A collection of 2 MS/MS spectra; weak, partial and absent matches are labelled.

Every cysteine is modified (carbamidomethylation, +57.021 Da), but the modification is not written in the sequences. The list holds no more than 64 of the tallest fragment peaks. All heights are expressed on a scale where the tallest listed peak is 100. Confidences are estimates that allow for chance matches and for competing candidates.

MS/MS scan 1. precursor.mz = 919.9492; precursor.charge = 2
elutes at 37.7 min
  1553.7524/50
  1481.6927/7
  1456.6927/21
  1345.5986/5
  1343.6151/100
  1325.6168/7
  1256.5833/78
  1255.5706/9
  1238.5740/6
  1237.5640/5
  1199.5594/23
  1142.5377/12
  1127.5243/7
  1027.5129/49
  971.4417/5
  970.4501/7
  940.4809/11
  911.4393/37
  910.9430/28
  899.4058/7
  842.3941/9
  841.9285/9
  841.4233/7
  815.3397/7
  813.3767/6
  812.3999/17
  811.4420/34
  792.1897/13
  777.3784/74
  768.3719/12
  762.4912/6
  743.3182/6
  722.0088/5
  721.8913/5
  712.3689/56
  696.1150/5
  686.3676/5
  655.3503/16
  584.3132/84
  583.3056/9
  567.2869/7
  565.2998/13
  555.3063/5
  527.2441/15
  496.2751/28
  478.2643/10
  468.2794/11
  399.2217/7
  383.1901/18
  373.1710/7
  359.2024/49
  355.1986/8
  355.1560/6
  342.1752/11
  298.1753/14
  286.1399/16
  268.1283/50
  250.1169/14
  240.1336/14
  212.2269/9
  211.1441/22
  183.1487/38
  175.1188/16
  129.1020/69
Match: (fo)-EKPLSGGDSEVGAPQPSR
Est. probability: 0.90
PTMs: formylation on the N-terminus; Precursor neutral mass: 1837.884 Da
Interpreted peaks: 175.1188 -> y1 | 183.1487 -> int PL-CO | 211.1441 -> int PL | 268.1283 -> b2-H2O | 286.1399 -> b2 | 298.1753 -> int PLS | 342.1752 -> y3-NH3 | 355.1986 -> a3 | 359.2024 -> y3 | 373.1710 -> int SEVG | 383.1901 -> b3 | 468.2794 -> a4 | 478.2643 -> b4-H2O | 496.2751 -> b4 | 527.2441 -> int PLSGGD | 555.3063 -> a5 | 565.2998 -> b5-H2O | 567.2869 -> y5-NH3 | 583.3056 -> b5 | 584.3132 -> y5 | 655.3503 -> y6 | 712.3689 -> y7 | 768.3719 -> y16-H2O^2 | 777.3784 -> y16^2 | 811.4420 -> y8 | 841.4233 -> y17^2 | 841.9285 -> y17^2 isotope | 899.4058 -> b9 | 910.9430 -> p-H2O^2 | 911.4393 -> p-NH3^2 | 940.4809 -> y9 | 1027.5129 -> y10 | 1127.5243 -> b11 | 1142.5377 -> y11 | 1199.5594 -> y12 | 1237.5640 -> b13-H2O | 1238.5740 -> b13-H2O isotope | 1255.5706 -> b13 | 1256.5833 -> y13 | 1343.6151 -> y14 | 1456.6927 -> y15 | 1553.7524 -> y16

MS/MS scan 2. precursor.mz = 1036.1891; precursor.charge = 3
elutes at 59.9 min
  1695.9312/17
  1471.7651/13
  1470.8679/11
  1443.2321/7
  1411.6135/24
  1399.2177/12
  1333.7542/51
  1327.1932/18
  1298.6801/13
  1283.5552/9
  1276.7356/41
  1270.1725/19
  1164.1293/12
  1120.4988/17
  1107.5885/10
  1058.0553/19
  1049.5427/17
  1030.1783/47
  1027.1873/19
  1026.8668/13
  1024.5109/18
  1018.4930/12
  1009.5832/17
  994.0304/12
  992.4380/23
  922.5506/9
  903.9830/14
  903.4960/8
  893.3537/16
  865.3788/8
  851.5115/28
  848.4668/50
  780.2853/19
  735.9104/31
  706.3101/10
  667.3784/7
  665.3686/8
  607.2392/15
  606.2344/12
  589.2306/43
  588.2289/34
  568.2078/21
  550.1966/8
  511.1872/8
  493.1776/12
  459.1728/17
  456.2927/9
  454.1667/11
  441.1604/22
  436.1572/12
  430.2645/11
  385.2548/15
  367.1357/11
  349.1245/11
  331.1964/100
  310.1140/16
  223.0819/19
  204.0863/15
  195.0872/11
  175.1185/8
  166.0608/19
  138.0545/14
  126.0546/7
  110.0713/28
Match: (fo)-HGSGSGGPDLVQYQPQHGPGLSAPQGLAPLR
Est. probability: 0.65
Alternatives: HGS(fo)GSGGPDLVQYQPQHGPGLSAPQGLAPLR, 0.20
Positional isomers that this scan does not fully resolve.
Precursor neutral mass: 3105.545 Da
Interpreted peaks, taking the likeliest candidate: 110.0713 -> imm. H | 166.0608 -> b1 | 175.1185 -> y1 | 195.0872 -> a2 | 223.0819 -> b2 | 310.1140 -> b3 | 349.1245 -> b4-H2O | 367.1357 -> b4 | 385.2548 -> y3 | 436.1572 -> b5-H2O | 454.1667 -> b5 | 456.2927 -> y4 | 493.1776 -> b6-H2O | 511.1872 -> b6 | 550.1966 -> b7-H2O | 568.2078 -> b7 | 667.3784 -> y14^2 | 706.3101 -> b14^2 | 735.9104 -> y15^2 | 780.2853 -> b9 | 848.4668 -> y17^2 | 851.5115 -> y8 | 903.4960 -> y18-H2O^2 | 903.9830 -> y18-NH3^2 | 922.5506 -> y9 | 992.4380 -> b11 | 994.0304 -> y19^2 | 1009.5832 -> y10 | 1030.1783 -> p-H2O^3 | 1049.5427 -> y20-NH3^2 | 1058.0553 -> y20^2 | 1107.5885 -> y21^2 | 1120.4988 -> b12 | 1164.1293 -> y22^2 | 1270.1725 -> y24^2 | 1276.7356 -> y13 | 1283.5552 -> b13 | 1298.6801 -> y25^2 | 1327.1932 -> y26^2 | 1333.7542 -> y14 | 1399.2177 -> y28^2 | 1411.6135 -> b14 | 1695.9312 -> y17

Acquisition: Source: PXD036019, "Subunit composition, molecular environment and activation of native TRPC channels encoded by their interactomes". Species in the dataset: Mus musculus and Rattus norvegicus. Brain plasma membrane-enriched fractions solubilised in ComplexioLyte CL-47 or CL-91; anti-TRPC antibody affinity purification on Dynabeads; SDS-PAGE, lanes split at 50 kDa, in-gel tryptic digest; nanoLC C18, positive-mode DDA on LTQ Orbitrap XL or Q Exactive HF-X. Sample conditions: material: brain plasma membrane-enriched fraction; genotype: TRPC1 knockout; treatment: affinity purification with anti-TRPC1 antibodies (1A+1B); extract: solubilised in ComplexioLyte CL-91. Peptides were produced with trypsin as the protease.